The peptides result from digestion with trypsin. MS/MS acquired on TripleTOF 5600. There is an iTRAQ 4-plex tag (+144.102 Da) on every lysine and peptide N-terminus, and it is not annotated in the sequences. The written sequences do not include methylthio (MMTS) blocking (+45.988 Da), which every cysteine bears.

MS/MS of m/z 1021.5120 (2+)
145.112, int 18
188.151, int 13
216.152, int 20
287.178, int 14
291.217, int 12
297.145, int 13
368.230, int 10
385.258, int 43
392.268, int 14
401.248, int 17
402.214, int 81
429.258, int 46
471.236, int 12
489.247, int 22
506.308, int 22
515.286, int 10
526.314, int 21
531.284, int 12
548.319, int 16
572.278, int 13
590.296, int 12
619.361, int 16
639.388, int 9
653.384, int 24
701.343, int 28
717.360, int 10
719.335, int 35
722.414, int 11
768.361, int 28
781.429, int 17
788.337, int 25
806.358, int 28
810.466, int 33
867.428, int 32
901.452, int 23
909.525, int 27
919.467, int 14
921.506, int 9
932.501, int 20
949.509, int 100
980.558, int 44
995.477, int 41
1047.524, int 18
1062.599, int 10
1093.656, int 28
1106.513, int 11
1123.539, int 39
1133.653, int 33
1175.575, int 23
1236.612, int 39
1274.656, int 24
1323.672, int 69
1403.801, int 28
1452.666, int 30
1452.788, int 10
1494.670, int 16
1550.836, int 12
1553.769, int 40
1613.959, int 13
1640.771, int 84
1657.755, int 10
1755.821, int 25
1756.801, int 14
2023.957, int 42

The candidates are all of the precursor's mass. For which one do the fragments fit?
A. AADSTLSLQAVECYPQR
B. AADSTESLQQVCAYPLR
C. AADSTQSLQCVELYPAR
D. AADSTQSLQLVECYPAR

(B)
The b and y ions that match come to 7 for A, 24 for B, 8 for C and 7 for D.

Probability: 0.90
Peak annotations: y14 1640.771, b3 402.214, y11 1323.672, y3 385.258, y8 995.477, y13 1553.769, y10 1236.612, y9 1123.539, b6 719.335, y7 867.428, y6 768.361, b7 806.358, y15 1755.821, b11 1274.656, b10 1175.575, b8-H2O 901.452, b4 489.247, b1 216.152, b9 1047.524, cleaved tag 145.112, b13 1494.670, y4 548.319, y5 619.361, b8 919.467, b2 287.178, a1 188.151, b5-H2O 572.278, b4-H2O 471.236, y4-NH3 531.284, b5 590.296, y9-NH3 1106.513, y3-NH3 368.230, b14 1657.755